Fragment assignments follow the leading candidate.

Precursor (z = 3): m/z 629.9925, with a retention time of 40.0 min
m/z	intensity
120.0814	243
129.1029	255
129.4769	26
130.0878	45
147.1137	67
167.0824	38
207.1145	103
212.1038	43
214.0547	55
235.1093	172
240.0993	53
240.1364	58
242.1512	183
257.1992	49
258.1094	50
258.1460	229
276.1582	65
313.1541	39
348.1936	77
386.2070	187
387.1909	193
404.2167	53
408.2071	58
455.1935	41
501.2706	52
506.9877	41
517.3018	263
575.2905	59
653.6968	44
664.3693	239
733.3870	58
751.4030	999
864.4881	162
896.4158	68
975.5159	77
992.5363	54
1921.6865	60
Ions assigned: 147.1137 is y1+ +K, 276.1582 is y2+ +E, 404.2167 is y3+ +Q, 517.3018 is y4+ +L, 664.3693 is y5+ +F, 751.4030 is y6+ +S, 864.4881 is y7+ +I, 257.1992 is b2+ +KK, 129.1029 is b2++, 501.2706 is b4+ +ED, 896.4158 is b7+ +FTM[Oxidation], 130.0878 is y1-NH3+, 258.1460 is y2-H2O+, 386.2070 is y3-H2O+, 387.1909 is y3-NH3+, 733.3870 is y6-H2O+, 975.5159 is y8-NH3+, 207.1145 is internal SF-CO, 235.1093 is internal SF, 240.0993 is internal QE-H2O, 242.1512 is internal QI, 258.1094 is internal QE, 348.1936 is internal ISF, 120.0814 is Imm-F
Leading candidate: KKEDFTM[Oxidation]QISFLQEK
Conf.: almost certain, 99%
Modifications: oxidation on M7
Precursor mass error: +5.8 ppm
Intensity explained: 86%
Cleavages seen: 10 of 14
Protein match: A-kinase anchor protein 9 (AKAP9, Q99996)
Location: 290-304
Protein's organism: Homo sapiens
Measured neutral mass: 1886.956 Da

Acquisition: Biological source: Homo sapiens. The enzyme used for digestion was trypsin. Peptides were fragmented with HCD.